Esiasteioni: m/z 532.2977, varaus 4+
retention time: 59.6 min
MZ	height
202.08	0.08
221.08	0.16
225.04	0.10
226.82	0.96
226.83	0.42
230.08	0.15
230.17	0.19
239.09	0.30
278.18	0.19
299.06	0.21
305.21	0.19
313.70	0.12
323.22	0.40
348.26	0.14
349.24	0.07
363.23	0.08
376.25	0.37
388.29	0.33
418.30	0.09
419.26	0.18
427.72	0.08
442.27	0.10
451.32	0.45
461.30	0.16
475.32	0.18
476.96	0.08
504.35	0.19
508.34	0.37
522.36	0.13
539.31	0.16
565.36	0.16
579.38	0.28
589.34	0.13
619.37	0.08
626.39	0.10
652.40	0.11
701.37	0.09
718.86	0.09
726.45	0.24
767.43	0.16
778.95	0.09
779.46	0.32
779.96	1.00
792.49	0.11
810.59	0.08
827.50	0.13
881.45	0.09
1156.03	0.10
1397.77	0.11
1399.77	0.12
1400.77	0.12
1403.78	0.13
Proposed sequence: (tmtpro)-NDLSEVSLHTFAGK(tmtpro) (very high, 99%)
Elemental formula: C82[13C]14H154N20[15N]4O29; Calculated monoisotopic mass: 2125.1665 Da; Cleavages seen: 6 of 13; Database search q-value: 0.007; From protein: Thiol peroxidase (tpx, Q6MQY7); Protein positions: 32-45; Order not shown by the fragments: D2-H9
Fragment ions: 305.21 tag ion, 419.26 b1, 451.32 y1, 508.34 y2, 579.38 y3, 619.37 a3, 726.45 y4, 827.50 y5

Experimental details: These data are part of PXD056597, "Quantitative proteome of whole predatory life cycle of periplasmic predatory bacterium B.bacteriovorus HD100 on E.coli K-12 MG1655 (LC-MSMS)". Material from Bdellovibrio bacteriovorus HD100 was analysed. Sample conditions: strain: HD100 and K-12 MG1655; material: cell pellet; genotype: wild type; medium: Ca/HEPES buffer. Enzyme used for proteolysis: trypsin. For these measurements the instrument was Orbitrap Fusion Lumos.